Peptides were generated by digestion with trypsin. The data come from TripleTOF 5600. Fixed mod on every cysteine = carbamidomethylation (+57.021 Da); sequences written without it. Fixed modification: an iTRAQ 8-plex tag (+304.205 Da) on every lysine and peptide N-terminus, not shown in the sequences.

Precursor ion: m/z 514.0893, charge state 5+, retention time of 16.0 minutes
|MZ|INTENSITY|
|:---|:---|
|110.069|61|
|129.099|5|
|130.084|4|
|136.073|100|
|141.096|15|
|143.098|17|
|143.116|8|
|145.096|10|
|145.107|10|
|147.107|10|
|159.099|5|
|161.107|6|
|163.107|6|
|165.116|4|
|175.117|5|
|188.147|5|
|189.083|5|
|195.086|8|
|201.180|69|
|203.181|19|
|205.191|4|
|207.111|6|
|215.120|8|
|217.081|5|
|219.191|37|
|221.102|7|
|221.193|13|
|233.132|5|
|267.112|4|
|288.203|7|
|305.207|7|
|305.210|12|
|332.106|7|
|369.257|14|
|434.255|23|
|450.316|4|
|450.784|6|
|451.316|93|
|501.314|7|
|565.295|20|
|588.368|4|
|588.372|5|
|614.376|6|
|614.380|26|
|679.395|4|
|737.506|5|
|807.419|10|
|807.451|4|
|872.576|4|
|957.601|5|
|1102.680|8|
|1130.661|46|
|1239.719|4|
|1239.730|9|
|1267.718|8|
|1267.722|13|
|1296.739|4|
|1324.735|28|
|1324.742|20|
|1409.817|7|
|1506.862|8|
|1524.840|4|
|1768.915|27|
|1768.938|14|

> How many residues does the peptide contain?
14 residues.

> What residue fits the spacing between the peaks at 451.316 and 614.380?
The interval measures 163.064 and matches tyrosine (Y), residue mass 163.063.

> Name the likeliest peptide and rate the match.
KYTEHGISEDLAYK
Probability correct: 0.99

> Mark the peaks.
y1: 451.316
y2: 614.380
y7²⁺: 565.295
b1: 737.506
b1²⁺: 369.257
b2²⁺: 450.784
b3²⁺: 501.314
b4: 1130.661
b5: 1267.722
b6: 1324.742
b8: 1524.840
b10: 1768.938
b8-H2O: 1506.862
a2: 872.576
a5: 1239.730
a6: 1296.739
int(HG): 195.086
int(SE): 217.081
int(SED): 332.106
imm H: 110.069
imm Y: 136.073
intact tag: 305.210

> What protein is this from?
Ketol-acid reductoisomerase, chloroplastic (Ahy_B02g057799, A0A445ADB6), residues 334 to 347.

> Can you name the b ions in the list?
b1, b2, b3, b4, b5, b6, b8 and b10.

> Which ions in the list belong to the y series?
y1, y2 and y7.